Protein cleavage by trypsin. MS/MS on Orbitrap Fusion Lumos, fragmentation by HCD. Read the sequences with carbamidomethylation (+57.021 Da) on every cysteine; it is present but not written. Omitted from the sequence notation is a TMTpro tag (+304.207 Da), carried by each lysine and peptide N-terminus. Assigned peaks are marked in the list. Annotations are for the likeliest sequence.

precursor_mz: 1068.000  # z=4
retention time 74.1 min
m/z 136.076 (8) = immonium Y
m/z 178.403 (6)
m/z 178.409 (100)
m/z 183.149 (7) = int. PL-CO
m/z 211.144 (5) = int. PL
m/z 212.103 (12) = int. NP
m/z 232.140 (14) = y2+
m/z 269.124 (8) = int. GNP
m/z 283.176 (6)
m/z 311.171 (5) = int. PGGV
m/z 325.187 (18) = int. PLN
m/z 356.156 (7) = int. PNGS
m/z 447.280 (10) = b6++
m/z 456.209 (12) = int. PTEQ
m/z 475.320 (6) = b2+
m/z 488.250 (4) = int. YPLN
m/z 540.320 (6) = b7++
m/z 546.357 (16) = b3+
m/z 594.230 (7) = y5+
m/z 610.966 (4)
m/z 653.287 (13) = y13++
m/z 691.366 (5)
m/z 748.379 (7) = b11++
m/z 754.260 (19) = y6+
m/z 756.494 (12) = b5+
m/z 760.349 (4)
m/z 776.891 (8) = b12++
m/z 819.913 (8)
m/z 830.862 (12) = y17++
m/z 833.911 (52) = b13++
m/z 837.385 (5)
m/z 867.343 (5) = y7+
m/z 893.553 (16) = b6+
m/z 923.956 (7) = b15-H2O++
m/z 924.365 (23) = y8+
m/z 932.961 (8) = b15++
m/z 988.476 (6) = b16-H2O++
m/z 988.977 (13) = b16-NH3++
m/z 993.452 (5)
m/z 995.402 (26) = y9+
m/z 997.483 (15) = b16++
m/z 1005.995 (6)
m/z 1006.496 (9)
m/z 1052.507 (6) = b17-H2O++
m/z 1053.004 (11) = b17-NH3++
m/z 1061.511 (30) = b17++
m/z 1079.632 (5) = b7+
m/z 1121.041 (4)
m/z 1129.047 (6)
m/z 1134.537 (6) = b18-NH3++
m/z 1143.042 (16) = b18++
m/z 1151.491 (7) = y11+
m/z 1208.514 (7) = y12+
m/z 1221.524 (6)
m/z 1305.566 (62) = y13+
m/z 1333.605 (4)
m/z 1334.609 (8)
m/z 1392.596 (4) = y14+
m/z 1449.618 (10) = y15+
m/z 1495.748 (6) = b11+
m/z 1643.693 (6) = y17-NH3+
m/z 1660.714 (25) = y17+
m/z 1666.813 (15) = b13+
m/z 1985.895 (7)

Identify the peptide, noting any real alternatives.
GLAPLHWADDDGNPTEQYPLNPNGSPGGVAGICSCDGR
Confidence in the match: very high, 99%

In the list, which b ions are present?
b2, b3, b5, b6, b7, b11, b12, b13, b15, b16, b17 and b18.

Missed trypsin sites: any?
Missed sites: 0.